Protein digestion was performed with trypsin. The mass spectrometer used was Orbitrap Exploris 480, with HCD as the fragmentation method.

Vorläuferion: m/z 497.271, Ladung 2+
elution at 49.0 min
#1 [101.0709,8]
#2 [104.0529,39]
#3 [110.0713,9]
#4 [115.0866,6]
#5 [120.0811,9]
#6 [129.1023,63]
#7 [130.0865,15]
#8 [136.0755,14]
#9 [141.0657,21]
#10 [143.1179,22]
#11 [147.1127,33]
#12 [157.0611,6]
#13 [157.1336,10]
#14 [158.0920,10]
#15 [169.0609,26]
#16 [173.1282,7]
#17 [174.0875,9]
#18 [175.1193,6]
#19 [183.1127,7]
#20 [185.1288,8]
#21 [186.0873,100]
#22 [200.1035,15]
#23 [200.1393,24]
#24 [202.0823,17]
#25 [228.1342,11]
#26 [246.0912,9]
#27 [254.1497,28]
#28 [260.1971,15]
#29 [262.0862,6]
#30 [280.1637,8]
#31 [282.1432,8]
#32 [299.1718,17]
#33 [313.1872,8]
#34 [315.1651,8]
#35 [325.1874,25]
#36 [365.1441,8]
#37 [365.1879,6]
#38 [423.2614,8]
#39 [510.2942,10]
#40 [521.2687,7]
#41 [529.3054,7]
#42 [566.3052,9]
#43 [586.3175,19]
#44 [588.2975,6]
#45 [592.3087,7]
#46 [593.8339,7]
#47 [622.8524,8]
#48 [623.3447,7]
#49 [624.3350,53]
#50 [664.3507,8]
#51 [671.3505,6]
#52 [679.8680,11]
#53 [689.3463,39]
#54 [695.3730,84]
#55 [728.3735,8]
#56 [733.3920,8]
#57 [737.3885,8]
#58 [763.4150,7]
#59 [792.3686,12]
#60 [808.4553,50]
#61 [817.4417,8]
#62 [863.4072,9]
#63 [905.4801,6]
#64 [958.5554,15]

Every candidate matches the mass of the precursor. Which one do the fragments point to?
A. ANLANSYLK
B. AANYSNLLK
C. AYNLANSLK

The peptide is ANLANSYLK (A).

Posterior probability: 0.99
Identified fragments:
ion	m/z
y1+	147.1127
y2+	260.1971
y3+	423.2614
y4+	510.2942
y5+	624.3350
y6+	695.3730
y7+	808.4553
b2+	186.0873
b3+	299.1718
y1-H2O+	129.1023
y1-NH3+	130.0865
y8-NH3+	905.4801
b2-NH3+	169.0609
b3-NH3+	282.1432
a2+	158.0920
LA-CO internal	157.1336
NS-CO internal	174.0875
LA internal	185.1288
NL-CO internal	200.1393
NS internal	202.0823
NL internal	228.1342
NSY internal	365.1441
Imm-Y	136.0755